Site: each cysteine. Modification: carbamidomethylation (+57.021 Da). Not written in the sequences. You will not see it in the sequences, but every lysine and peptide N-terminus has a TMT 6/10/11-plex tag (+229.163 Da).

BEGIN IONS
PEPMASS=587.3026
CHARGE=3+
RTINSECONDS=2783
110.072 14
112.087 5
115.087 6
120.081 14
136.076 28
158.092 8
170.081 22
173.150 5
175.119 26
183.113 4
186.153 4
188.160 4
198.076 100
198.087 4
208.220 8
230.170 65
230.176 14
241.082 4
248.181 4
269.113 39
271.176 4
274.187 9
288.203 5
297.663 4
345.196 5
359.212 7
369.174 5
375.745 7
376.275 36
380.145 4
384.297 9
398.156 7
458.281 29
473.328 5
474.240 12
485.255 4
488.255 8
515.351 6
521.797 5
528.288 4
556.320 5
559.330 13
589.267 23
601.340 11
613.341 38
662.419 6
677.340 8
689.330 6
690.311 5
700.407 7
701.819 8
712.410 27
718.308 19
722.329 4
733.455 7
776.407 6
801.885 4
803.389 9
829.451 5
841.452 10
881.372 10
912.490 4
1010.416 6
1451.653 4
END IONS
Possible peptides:
1) EDDEYEAFRK | very high, 99%
Mods: only the fixed ones | Formula: C72[13C]8H120N16[15N]2O26 | Explained intensity: 33% | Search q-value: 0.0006 | Observed mass: 1758.886 Da | Residues whose order the peaks leave open: A7-R9
Annotation: [(230.170, "intact tag"), (376.275, "y1"), (136.076, "imm(Y)"), (589.267, "b3"), (718.308, "b4"), (120.081, "imm(F)"), (474.240, "b2"), (881.372, "b5"), (733.455, "y4-NH3"), (375.745, "y4^2"), (359.212, "b1"), (1010.416, "b6"), (515.351, "y2-NH3"), (662.419, "y3-NH3"), (690.311, "a4"), (521.797, "y6^2"), (112.087, "imm(R-NH3)")]

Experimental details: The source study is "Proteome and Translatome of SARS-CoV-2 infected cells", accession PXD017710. Taxon: Homo sapiens. Conditions of this sample: run type: fraction series; material: cells; fraction: 1. Digestion: trypsin. The peptide ions were fragmented by HCD; the mass spectrometer was Q Exactive HF.